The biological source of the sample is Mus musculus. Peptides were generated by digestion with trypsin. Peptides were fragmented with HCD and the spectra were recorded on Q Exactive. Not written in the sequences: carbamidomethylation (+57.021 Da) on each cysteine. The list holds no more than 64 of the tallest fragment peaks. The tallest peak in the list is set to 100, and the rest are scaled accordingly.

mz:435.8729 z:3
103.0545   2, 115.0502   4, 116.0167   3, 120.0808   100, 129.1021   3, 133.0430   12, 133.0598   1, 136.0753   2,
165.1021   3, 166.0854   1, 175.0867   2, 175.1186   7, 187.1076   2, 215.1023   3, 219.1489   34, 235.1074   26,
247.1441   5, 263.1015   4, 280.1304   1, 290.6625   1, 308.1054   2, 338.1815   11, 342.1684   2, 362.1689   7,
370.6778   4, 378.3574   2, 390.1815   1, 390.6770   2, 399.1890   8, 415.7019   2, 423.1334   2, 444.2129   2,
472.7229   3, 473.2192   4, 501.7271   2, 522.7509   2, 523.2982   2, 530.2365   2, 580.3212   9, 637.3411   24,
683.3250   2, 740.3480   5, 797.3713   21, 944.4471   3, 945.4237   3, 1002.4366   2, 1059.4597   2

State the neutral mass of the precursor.
Mass (neutral) 1304.597 Da, computed as (m/z − 1.00728) × 3.

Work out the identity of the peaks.
y(1) (175.1186) | y(2) (338.1815) | y(3) (580.3212) | y(3) 2+ (290.6625) | y(4) (637.3411) | y(5) (797.3713) | y(5) 2+ (399.1890) | y(6) (944.4471) | y(6) 2+ (472.7229) | y(7) (1059.4597) | y(7) 2+ (530.2365) | b(2) (247.1441) | b(3) (362.1689) | y(5)-NH3 2+ (390.6770) | a(2) (219.1489) | int(VD-CO) (187.1076) | int(VD) (215.1023) | int(DF-CO) (235.1074) | int(DF) (263.1015) | int(FC) (308.1054) | int(DFC) (423.1334) | immonium F (120.0808) | immonium C(cam) (133.0430) | immonium Y (136.0753)

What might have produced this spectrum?
FVDFCGK(+114.04)YR
Probability: 99%
Other contenders: none in contention

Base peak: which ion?
The ion immonium F gives the peak at m/z 120.0808; it corresponds to the immonium ion of phenylalanine.

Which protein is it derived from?
Leucine-rich repeat-containing protein 58 (Lrrc58, Q3UGP9), residues 310 to 318.